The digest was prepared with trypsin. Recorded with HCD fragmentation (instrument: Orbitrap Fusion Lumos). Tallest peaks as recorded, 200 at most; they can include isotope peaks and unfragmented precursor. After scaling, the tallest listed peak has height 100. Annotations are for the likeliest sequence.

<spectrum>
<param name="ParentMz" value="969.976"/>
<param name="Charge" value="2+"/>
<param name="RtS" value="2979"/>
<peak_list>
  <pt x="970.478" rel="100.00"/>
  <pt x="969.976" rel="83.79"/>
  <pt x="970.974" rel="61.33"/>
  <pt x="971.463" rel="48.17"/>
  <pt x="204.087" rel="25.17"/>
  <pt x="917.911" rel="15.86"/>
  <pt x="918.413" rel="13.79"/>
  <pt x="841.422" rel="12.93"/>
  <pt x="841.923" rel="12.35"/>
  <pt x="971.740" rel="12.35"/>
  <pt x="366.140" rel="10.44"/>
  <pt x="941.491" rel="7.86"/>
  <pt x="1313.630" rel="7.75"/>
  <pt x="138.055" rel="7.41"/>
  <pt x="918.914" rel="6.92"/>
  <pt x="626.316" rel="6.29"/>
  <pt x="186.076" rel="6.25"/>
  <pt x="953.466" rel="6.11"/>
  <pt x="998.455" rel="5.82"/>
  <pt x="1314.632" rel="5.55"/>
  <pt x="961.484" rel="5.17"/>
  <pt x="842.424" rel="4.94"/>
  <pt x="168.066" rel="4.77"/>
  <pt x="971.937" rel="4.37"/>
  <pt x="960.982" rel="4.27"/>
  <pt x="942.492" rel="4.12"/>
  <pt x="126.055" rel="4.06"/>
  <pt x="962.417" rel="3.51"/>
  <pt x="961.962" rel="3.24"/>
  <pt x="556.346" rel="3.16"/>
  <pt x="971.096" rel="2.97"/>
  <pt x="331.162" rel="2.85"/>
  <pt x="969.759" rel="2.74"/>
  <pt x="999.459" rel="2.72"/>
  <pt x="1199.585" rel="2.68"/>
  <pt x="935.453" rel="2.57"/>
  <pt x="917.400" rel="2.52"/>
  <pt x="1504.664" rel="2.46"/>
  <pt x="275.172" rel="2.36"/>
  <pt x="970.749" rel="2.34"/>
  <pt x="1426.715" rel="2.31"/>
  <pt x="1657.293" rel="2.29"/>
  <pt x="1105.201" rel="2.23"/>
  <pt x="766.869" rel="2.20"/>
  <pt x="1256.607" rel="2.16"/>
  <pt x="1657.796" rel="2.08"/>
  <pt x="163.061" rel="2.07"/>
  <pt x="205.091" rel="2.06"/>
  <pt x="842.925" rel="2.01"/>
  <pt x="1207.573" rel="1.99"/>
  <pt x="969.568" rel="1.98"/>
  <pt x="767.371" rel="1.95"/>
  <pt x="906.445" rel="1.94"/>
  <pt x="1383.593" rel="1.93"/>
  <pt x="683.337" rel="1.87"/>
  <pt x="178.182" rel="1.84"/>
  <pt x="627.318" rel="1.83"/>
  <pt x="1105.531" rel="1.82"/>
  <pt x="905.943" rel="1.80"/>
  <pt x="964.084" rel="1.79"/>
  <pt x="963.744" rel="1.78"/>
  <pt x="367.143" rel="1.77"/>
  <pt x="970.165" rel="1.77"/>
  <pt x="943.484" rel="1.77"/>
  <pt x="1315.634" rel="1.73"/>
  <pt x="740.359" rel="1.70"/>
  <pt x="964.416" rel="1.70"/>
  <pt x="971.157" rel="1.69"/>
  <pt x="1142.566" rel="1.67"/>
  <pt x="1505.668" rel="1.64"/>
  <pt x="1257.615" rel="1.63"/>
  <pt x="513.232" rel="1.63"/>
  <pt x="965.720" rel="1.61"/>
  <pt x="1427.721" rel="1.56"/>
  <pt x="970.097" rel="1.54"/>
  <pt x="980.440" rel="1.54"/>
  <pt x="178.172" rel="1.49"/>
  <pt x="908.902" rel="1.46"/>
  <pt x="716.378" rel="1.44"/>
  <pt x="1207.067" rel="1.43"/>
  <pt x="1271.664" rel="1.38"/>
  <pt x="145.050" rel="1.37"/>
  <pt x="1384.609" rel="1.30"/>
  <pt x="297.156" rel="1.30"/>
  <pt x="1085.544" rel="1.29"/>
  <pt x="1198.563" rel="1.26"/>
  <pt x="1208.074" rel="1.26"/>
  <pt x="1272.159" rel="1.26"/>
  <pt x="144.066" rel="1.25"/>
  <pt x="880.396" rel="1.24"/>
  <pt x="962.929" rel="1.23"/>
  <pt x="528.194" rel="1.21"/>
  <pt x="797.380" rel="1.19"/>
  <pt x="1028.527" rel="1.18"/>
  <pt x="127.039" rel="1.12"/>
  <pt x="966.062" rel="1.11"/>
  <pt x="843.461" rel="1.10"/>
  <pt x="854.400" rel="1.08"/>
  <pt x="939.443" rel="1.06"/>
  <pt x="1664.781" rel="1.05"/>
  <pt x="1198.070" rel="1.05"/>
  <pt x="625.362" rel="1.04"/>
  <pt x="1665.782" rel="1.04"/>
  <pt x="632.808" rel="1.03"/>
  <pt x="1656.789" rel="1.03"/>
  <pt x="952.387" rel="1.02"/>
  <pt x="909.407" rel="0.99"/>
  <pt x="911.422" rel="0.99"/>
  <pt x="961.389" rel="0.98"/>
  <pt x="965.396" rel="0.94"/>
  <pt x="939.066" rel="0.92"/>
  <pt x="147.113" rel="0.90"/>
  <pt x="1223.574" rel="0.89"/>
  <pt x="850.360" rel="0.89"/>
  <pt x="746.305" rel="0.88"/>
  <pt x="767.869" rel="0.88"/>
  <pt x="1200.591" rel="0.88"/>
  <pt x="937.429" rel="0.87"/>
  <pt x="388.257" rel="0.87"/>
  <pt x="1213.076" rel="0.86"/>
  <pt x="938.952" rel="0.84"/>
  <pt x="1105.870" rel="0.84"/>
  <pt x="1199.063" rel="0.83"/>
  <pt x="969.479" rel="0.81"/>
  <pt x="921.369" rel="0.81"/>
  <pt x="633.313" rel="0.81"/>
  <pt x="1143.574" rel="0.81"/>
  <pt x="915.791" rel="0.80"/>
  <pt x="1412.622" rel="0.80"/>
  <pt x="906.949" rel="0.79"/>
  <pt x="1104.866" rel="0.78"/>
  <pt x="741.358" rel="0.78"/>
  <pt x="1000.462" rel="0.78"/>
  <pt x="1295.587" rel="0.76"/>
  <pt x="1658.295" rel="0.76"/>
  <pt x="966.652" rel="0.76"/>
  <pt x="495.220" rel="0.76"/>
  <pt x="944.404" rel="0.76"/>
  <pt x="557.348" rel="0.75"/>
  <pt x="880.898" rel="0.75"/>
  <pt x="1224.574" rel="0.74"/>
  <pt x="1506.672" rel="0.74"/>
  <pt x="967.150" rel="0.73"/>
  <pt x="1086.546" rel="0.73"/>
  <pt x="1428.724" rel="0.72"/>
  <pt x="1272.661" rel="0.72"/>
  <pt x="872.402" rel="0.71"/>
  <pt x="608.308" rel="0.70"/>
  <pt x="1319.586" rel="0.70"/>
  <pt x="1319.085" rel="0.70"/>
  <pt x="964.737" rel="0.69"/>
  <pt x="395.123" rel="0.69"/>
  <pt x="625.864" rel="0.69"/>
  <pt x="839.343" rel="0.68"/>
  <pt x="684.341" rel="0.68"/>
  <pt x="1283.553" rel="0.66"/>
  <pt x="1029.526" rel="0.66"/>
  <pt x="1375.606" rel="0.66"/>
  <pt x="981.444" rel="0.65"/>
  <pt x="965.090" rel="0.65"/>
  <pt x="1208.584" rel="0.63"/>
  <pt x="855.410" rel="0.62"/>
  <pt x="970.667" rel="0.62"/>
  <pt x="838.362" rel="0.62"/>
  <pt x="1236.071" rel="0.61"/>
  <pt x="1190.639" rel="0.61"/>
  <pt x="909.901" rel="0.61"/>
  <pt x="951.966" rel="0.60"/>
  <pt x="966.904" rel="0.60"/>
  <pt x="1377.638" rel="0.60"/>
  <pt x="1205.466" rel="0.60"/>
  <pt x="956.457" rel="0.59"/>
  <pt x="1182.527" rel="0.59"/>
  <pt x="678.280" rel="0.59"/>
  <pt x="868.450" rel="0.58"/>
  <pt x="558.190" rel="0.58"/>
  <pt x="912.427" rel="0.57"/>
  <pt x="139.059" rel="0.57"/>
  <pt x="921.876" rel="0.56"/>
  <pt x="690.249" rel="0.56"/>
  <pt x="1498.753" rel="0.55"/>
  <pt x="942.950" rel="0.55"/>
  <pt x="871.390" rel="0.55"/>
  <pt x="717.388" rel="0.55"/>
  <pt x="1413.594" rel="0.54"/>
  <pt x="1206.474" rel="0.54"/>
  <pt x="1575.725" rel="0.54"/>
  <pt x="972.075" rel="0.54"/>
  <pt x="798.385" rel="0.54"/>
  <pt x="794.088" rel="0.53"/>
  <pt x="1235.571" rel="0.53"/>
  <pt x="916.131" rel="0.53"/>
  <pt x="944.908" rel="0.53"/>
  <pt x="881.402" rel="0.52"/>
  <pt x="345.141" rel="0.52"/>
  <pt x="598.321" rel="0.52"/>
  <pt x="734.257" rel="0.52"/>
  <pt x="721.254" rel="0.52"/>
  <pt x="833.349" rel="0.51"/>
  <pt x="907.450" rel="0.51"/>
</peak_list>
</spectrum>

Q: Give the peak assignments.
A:
m/z 147.113: y1
m/z 275.172: y3
m/z 388.257: y4
m/z 495.220: b6-H2O
m/z 513.232: b6
m/z 556.346: y6
m/z 557.348: y6 M+1
m/z 598.321: a7
m/z 608.308: b7-H2O
m/z 626.316: b7
m/z 627.318: b7 M+1
m/z 683.337: b8
m/z 684.341: b8 M+1
m/z 716.378: y7
m/z 717.388: y7 M+1
m/z 740.359: b9
m/z 741.358: b9 M+1
m/z 797.380: b10
m/z 798.385: b10 M+1
m/z 841.422: y20++
m/z 841.923: y20++ M+1
m/z 842.424: y20++ M+2
m/z 842.925: y20++ M+3
m/z 854.400: b11
m/z 855.410: b11 M+1
m/z 905.943: y21++
m/z 906.445: y21++ M+1
m/z 906.949: y21++ M+2
m/z 907.450: y21++ M+3
m/z 911.422: b12
m/z 912.427: b12 M+1
m/z 941.491: y10
m/z 942.492: y10 M+1
m/z 969.976: parent++
m/z 970.478: parent++ M+1
m/z 970.974: parent++ M+2
m/z 980.440: b13-H2O
m/z 981.444: b13-H2O M+1
m/z 998.455: b13
m/z 999.459: b13 M+1
m/z 1000.462: b13 M+2
m/z 1028.527: y11
m/z 1029.526: y11 M+1
m/z 1085.544: y12
m/z 1086.546: y12 M+1
m/z 1142.566: y13
m/z 1143.574: y13 M+1
m/z 1199.585: y14
m/z 1200.591: y14 M+1
m/z 1223.574: b16
m/z 1224.574: b16 M+1
m/z 1256.607: y15
m/z 1257.615: y15 M+1
m/z 1313.630: y16
m/z 1314.632: y16 M+1
m/z 1315.634: y16 M+2
m/z 1383.593: b17
m/z 1426.715: y17
m/z 1427.721: y17 M+1
m/z 1428.724: y17 M+2
m/z 1664.781: b20
m/z 1665.782: b20 M+1

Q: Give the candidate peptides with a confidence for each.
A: GAEPSALGGGGGSPGAC(cam)PALGAK
Conf.: firm
Not ruled out: nothing close

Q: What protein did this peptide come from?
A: Reticulon-3 (Rtn3, Q9ES97, Mus musculus), residues 19 to 41.

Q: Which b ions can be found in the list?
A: b6, b7, b8, b9, b10, b11, b12, b13, b16, b17 and b20.

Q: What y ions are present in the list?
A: y1, y3, y4, y6, y7, y10, y11, y12, y13, y14, y15, y16, y17, y20 and y21.

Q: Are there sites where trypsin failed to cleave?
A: It has none.